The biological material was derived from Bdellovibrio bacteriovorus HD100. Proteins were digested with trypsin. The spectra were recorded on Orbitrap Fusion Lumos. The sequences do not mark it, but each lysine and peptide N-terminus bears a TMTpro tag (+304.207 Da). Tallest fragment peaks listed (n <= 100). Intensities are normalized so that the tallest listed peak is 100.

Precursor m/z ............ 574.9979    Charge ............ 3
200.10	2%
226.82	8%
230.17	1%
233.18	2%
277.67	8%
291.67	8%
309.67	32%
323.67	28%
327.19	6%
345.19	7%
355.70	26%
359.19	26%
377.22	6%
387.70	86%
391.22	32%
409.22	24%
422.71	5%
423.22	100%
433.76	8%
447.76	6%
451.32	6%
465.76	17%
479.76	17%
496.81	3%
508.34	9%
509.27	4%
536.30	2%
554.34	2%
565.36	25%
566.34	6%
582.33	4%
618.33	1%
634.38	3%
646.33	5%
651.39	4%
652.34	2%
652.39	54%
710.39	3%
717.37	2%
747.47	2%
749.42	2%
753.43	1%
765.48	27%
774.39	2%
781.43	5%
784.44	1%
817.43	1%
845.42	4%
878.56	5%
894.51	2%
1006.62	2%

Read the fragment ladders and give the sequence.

Precursor m/z 574.9979 at 3+ works out to 1721.972 Da neutral mass.

y-ion ladder, read starting at the C-terminus, from H2O plus a proton (19.018):
y1 451.32: +432.30 = K(+304.21)
y2 508.34: +57.02 = G
y3 565.36: +57.02 = G
y4 652.39: +87.03 = S
y5 765.48: +113.09 = L/I
y6 878.56: +113.08 = L/I
y(n) 1006.62: +128.06 = a gap that could be Q, or A + G
Last y ion to whole peptide (MH+): 716.36 = a gap, not read here

The b series goes from the N-terminus, and its starting value is a proton (1.007):
b2 509.27: +508.26 = a gap that could be C + T, or G + M(+15.99), after taking off the terminal +304.21
b3 646.33: +137.06 = H
b4 717.37: +71.04 = A
b5 774.39: +57.02 = G
b6 845.42: +71.03 = A

These singly charged ions give only part of the sequence: <508.26>HAGALLSGGK. I and L are not distinguished.

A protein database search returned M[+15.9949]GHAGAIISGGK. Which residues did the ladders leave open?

Gap 508.26 -> [+304.2071]-M[+15.9949]G (508.264)
Peptide mass: 1721.974 Da (calculated).

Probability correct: 99%
Annotation: y1+ +K = 451.32; y2+ +G = 508.34; y3+ +G = 565.36; y4+ +S = 652.39; y5+ +I = 765.48; y6+ +I = 878.56; y8+ +GA = 1006.62; b2+ +M[+15.9949]G = 509.27; b3+ +H = 646.33; b3++ = 323.67; b4+ +A = 717.37; b4++ = 359.19; b5+ +G = 774.39; b5++ = 387.70; b6+ +A = 845.42; b6++ = 423.22; b7++ +I = 479.76; b8++ +I = 536.30; y4-H2O+ = 634.38; y5-H2O+ = 747.47; b3-CH4SO+ = 582.33; b5-CH4SO+ = 710.39; b7-CH4SO+ = 894.51; a3+ = 618.33; a6+ = 817.43; internal-AGA = 200.10